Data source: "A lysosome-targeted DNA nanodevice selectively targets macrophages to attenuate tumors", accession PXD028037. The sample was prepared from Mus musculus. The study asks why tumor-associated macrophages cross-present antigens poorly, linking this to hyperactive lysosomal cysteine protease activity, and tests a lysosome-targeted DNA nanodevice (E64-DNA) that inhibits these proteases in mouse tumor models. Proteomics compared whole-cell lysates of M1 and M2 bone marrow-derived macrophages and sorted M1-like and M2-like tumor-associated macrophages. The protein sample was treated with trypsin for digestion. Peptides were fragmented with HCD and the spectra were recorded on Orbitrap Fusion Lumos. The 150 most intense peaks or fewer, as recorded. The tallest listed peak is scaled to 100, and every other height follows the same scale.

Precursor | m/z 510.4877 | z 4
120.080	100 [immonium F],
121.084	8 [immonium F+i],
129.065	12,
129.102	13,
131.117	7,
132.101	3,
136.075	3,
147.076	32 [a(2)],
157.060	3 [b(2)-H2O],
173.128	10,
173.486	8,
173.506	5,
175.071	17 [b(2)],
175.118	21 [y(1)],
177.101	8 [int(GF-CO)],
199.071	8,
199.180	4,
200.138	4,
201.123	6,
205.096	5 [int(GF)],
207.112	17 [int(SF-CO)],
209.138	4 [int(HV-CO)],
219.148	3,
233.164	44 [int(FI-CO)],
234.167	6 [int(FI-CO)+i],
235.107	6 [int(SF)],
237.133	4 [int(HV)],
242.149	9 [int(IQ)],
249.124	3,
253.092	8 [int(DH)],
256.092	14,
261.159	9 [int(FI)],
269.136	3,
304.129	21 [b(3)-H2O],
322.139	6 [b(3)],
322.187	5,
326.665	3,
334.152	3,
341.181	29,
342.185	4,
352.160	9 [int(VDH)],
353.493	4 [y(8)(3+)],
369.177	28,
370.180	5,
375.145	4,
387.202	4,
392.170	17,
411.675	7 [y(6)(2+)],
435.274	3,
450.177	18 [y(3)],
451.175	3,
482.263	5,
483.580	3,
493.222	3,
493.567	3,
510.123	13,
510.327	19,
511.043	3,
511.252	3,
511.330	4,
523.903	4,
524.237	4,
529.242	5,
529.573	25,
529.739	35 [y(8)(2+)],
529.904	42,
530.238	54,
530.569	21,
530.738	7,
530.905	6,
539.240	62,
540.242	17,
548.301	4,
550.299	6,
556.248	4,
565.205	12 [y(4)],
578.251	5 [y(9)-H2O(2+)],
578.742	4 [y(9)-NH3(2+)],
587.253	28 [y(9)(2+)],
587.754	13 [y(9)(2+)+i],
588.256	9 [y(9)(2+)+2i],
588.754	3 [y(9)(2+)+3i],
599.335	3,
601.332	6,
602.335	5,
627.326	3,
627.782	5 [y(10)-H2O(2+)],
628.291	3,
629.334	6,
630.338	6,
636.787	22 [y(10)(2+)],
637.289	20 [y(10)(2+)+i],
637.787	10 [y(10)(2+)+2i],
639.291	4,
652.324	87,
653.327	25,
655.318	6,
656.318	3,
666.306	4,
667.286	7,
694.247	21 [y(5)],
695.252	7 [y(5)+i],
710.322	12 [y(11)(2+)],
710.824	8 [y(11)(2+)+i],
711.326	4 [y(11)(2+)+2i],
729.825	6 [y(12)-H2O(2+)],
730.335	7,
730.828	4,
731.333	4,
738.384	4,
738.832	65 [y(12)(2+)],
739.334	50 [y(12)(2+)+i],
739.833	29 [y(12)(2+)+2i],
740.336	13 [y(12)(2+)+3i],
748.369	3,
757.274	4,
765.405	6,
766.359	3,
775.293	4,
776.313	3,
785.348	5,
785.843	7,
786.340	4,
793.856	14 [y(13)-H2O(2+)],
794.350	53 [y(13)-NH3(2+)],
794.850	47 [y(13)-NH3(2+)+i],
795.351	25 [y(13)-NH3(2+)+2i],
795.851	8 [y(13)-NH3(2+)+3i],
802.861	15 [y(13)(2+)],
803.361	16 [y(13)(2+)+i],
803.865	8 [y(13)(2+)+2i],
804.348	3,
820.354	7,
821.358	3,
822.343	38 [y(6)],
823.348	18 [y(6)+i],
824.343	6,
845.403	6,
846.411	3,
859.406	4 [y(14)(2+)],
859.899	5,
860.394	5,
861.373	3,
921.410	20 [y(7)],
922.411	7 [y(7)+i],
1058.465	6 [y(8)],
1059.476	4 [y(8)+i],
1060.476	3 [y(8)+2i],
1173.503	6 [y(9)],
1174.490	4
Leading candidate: SSFIQGFVDHVKEDC(+57.02)DR 99%
PTMs: carbamidomethylation on C15 | Chemical formula: C87H131N25O30S | Precursor error: +0.1 ppm | Explained intensity: 56% | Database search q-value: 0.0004 | Source protein: Prosaposin (Psap, Q61207) | Organism: Mus musculus | Observed mass: 2037.922 Da | Specificity: one end was not made by the enzyme | Order not fixed by the main ion series: C15-D16